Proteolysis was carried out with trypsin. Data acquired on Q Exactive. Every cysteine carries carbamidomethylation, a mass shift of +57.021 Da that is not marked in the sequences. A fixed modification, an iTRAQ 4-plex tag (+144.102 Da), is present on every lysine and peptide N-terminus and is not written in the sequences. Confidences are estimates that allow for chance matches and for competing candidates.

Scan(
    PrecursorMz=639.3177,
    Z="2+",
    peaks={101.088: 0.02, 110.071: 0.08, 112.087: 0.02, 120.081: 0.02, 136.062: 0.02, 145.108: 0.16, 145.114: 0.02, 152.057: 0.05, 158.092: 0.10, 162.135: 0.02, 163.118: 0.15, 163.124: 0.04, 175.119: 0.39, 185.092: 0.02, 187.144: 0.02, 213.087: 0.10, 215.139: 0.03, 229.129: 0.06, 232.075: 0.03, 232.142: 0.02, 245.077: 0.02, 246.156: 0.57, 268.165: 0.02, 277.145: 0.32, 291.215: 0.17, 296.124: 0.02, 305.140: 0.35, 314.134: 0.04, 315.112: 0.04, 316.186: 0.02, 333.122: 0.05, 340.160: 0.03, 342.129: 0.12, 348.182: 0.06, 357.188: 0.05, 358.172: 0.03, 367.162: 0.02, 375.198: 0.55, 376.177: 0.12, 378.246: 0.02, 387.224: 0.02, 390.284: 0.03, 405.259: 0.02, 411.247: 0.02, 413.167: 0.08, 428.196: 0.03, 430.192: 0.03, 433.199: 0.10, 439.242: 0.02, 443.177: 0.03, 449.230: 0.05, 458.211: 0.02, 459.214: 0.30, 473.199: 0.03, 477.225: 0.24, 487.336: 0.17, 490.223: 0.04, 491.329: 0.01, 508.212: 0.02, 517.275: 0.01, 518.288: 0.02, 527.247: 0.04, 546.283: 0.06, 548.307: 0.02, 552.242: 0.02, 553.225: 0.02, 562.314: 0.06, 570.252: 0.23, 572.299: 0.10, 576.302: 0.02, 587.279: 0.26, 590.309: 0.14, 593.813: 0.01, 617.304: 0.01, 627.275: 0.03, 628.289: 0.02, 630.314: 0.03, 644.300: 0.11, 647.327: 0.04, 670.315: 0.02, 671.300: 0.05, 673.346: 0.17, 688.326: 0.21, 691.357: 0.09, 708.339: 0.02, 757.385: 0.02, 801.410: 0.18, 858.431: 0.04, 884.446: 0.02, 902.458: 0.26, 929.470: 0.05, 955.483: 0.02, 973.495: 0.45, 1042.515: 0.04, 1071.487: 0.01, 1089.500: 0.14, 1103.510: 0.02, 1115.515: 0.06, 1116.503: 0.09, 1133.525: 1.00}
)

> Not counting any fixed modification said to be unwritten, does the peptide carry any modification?
No.

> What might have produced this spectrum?
CATITPDEAR
Conf.: confident, 99%

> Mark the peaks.
112.087: Imm-R-NH3
145.108: intact tag
158.092: y1-NH3
175.119: y1
185.092: PD-CO internal
187.144: TI-CO internal
213.087: PD internal
215.139: TI internal
229.129: y2-NH3
245.077: DE internal
246.156: y2
277.145: a1
296.124: TPD-H2O internal
305.140: b1
314.134: TPD internal
316.186: TIT internal
342.129: PDE internal
348.182: a2
357.188: y3-H2O
375.198: y3
376.177: b2
387.224: ATIT internal
413.167: PDEA internal
443.177: TPDE internal
449.230: a3
459.214: b3-H2O
473.199: y4-NH3
477.225: b3
490.223: y4
562.314: a4
570.252: y5-NH3
572.299: b4-H2O
587.279: y5
590.309: b4
630.314: prec-H2O++
670.315: y6-H2O
671.300: y6-NH3
673.346: b5-H2O
688.326: y6
691.357: b5
801.410: y7
884.446: y8-H2O
902.458: y8
955.483: y9-H2O
973.495: y9
1103.510: b9

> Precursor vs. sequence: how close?
m/z (calc) = 639.3174; error = +0.4 ppm.

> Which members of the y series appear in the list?
y1, y2, y3, y4, y5, y6, y7, y8 and y9.

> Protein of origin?
Isocitrate dehydrogenase [NADP], mitochondrial (Idh2, P54071), residues 113 to 122.

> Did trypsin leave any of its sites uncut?
No.